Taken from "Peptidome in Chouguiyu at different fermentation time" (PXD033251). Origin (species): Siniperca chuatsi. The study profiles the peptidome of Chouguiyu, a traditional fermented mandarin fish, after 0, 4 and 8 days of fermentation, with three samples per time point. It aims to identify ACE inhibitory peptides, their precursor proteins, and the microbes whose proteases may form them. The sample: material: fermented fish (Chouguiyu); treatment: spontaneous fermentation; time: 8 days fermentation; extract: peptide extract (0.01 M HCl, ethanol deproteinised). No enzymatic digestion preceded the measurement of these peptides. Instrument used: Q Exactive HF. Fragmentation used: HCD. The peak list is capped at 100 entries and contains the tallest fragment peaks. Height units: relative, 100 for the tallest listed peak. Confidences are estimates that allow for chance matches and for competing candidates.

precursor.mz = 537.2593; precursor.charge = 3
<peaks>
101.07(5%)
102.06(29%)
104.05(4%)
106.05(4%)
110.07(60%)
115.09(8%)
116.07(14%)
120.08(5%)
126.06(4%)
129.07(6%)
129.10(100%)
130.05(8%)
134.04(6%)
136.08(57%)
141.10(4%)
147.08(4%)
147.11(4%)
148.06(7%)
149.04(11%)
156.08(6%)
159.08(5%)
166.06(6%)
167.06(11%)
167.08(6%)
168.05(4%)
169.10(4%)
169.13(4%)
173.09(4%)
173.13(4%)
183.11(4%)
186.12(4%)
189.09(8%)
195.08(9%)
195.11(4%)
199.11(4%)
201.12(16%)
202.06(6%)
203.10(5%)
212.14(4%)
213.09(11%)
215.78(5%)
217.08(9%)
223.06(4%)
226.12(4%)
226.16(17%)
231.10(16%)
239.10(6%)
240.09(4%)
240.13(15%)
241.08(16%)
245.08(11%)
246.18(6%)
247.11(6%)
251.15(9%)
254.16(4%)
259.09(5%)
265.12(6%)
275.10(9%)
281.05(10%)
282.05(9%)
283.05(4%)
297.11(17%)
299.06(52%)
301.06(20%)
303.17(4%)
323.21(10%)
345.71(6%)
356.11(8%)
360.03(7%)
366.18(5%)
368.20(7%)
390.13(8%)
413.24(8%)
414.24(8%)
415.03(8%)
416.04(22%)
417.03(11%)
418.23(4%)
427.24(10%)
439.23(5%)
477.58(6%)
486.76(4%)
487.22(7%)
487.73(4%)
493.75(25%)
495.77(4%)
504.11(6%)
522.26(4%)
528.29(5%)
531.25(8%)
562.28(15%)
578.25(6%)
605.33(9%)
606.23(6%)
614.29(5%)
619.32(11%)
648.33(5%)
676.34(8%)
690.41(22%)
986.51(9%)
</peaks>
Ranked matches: {"EEDIHPRNPPKYD": 0.99}
Mods: none
Formula: C70H104N20O24
Backbone bonds with an ion: 7 of 12
Order not shown by the fragments: D3-I4, P6-N8, P10-K11
Ions assigned:
| m/z | ion |
|---|---|
| 134.04 | y1 |
| 297.11 | y2 |
| 522.26 | y4 |
| 619.32 | y5 |
| 986.51 | y8 |
| 493.75 | y8 2+ |
| 562.28 | y9 2+ |
| 676.34 | y11 2+ |
| 259.09 | b2 |
| 241.08 | b2-H2O |
| 356.11 | b3-H2O |
| 487.22 | b8-H2O 2+ |
| 648.33 | b11-H2O 2+ |
| 102.06 | a1 |
| 231.10 | a2 |
| 531.25 | parent-H2O 3+ |
| 323.21 | internal PPK |
| 366.18 | internal DIH |
| 368.20 | internal PRN |
| 690.41 | internal PRNPPK |
| 110.07 | imm(H) |
| 136.08 | imm(Y) |